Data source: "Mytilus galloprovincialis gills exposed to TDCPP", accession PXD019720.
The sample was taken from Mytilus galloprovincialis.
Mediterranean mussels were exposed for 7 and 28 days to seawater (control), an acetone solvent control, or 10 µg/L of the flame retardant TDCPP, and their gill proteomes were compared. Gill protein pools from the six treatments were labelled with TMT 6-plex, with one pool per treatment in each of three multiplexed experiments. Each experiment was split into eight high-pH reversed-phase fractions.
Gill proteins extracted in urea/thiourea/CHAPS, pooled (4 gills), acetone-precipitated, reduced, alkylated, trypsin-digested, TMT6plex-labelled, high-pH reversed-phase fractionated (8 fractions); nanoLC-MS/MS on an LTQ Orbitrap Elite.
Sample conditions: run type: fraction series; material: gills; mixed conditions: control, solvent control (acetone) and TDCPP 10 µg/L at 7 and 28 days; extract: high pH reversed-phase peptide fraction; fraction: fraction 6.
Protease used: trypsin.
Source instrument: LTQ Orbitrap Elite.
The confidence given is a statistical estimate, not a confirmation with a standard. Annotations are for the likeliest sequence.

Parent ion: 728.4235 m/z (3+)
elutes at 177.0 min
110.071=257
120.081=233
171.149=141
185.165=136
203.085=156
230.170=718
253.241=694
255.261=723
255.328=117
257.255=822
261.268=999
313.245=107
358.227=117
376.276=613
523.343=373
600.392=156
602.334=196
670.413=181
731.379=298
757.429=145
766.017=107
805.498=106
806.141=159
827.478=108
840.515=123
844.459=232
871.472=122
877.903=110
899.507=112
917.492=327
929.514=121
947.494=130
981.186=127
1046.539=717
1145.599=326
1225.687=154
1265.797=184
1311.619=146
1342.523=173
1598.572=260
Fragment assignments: 376.276 is y(1)+ +K(+229.16), 523.343 is y(2)+ +F, 670.413 is y(3)+ +F, 840.515 is y(5)+ +IG, 203.085 is b(2)+ +AM, 917.492 is b(6)+, 1046.539 is b(7)+ +E, 1145.599 is b(8)+ +V, 757.429 is b(12)++, 600.392 is int. IEK(+229.16), 602.334 is int. EK(+229.16)D, 731.379 is int. EK(+229.16)DE, 120.081 is imm(F), 230.170 is tag ion
Peptide call: AMIEK(+229.16)DEVVVIGFFK(+229.16)
Reliability: 0.99
Formula: C97[13C]8H169N19[15N]2O26S
Mass error: +0.4 ppm
Matched intensity: 41%
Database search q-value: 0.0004
Residues the ladder does not order: A1-M2, I3-D6, I11-G12